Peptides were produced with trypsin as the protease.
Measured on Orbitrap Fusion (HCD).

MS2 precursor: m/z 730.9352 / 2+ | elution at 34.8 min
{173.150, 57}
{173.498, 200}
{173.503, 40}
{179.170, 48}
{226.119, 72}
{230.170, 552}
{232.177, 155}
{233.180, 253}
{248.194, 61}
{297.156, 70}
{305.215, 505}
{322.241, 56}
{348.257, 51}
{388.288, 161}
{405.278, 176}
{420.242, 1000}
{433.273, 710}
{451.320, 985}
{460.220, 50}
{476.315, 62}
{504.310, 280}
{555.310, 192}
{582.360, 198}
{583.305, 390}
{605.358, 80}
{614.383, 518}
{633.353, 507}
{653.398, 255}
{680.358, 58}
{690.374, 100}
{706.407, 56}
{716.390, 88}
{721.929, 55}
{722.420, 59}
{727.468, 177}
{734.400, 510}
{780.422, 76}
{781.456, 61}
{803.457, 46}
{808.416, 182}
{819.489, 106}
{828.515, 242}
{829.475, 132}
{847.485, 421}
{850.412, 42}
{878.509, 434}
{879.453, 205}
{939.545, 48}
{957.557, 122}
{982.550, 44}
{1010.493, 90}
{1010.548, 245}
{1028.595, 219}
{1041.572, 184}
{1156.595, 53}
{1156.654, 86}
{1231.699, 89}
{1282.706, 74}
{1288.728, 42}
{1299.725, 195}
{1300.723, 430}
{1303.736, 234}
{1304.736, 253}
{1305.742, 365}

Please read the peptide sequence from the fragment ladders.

Since the precursor at m/z 730.9352 has charge 2+, its neutral mass is 1459.856 Da.

y series, C-terminal end first, starting from the mass of water plus a proton (19.018):
y1 451.320: +432.302 = K(+304.21)
y2 614.383: +163.063 = Y
y3 727.468: +113.085 = L/I
y4 828.515: +101.047 = T
y5 957.557: +129.042 = E
y6 1028.595: +71.038 = A
From the last y ion to the whole peptide (MH+): 432.27 = Q with the terminal +304.21

The b ladder begins at 1.007 (a proton) and is read from the N-terminus:
b1 433.273: +432.266 = Q with the terminal +304.21
b2 504.310: +71.037 = A
b3 633.353: +129.043 = E
b4 734.400: +101.047 = T
b5 847.485: +113.085 = L/I
b6 1010.548: +163.063 = Y
Last b ion to MH+ minus water: 432.30 = K(+304.21)

[TMTpro]-QAETLYK[TMTpro], calculated mass 1459.853 Da, is the peptide that was matched. Note that the steps do not separate L from I.

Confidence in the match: 0.99
Assignments: cleaved tag 305.215, a1 405.278, b1 433.273, y1 451.320, a2 476.315, b2 504.310, a3 605.358, y2 614.383, b3 633.353, a4 706.407, b4-H2O 716.390, precursor-H2O++ 721.929, precursor-NH3++ 722.420, y3 727.468, b4 734.400, a5 819.489, y4 828.515, b5-H2O 829.475, b5 847.485, y5-H2O 939.545, y5 957.557, a6 982.550, b6 1010.548, y6 1028.595